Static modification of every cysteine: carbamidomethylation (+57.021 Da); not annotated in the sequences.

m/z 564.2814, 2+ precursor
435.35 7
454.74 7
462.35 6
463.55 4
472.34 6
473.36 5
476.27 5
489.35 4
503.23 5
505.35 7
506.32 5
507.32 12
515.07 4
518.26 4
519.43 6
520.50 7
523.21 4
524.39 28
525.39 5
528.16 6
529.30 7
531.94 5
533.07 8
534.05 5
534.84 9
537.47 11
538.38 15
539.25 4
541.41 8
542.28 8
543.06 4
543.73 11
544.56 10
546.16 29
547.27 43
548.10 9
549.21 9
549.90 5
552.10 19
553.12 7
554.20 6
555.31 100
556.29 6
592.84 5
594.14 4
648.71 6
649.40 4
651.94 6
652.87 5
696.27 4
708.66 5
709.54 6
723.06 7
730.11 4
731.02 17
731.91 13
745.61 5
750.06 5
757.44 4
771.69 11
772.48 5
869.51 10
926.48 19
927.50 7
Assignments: y4 (462.35) | y7 +PFY (869.51) | y8 +G (926.48) | y9^2+ +S (507.32) | b5 (503.23) | prec-H2O^2+ (555.31) | y8 13C (927.50)
Likeliest peptide: NSGPFYLMAK, probability 0.99
Modified residues: none; Elemental formula: C52H78N12O14S; Theoretical neutral mass: 1126.5481 Da; Matched intensity: 25%; Bond coverage: 5 of 9; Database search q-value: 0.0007; Neutral mass: 1126.548 Da; Residues the ladder does not order: P4-F5, L7-K10

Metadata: In terms of species, the sample is from Canis lupus familiaris. The digestion used trypsin. Mass spectrometer: LTQ Orbitrap Elite. Fragmentation method: CID. Fragment masses are of low resolution, good to about 0.5 m/z.